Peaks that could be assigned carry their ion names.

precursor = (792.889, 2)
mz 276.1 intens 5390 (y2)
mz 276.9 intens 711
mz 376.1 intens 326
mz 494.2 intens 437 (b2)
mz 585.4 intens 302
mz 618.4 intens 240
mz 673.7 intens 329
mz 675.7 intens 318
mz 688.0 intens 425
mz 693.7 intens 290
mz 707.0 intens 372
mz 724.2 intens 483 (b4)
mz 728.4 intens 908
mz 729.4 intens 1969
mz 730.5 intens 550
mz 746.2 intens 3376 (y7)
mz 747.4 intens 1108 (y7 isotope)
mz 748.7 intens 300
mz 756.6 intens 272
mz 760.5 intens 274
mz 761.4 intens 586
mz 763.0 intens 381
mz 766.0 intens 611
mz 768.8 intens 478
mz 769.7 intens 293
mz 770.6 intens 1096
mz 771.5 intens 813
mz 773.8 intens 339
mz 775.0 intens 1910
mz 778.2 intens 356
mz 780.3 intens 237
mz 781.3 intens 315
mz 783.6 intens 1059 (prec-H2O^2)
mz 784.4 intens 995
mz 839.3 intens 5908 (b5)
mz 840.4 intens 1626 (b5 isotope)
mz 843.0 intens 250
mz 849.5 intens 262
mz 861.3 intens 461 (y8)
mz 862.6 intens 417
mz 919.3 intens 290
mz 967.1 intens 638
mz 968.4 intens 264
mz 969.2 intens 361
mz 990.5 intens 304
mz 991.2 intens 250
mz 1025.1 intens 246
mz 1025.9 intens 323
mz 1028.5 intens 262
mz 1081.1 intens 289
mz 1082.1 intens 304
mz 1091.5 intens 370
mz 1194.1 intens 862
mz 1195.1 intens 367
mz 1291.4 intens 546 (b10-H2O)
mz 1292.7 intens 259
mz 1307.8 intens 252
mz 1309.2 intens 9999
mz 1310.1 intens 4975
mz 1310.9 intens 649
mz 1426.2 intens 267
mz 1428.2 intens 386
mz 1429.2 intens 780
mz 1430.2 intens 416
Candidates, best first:
#1 [+229.1629]-TYTEDQGGIDTR | very high, 99%
Modifications: a TMT 6/10/11-plex tag on the N-terminus | Molecular formula: C63[13C]4H106N17[15N]O26 | Monoisotopic mass: 1583.7630 Da | Backbone bonds with an ion: 4 of 11 | Organism: Mus musculus

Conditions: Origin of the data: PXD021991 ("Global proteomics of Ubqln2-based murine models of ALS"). The study's record names Homo sapiens and Mus musculus. Conditions of this sample: material: hippocampus; tmt channels: Ubqln2 knockout and wild type littermates mixed; method: TMT10-plex SPS-MS3, Orbitrap Fusion; fraction: 5. Protein digestion was performed with trypsin. Method used for fragmentation: CID. Low-resolution MS/MS; allow 0.5 m/z on fragment masses.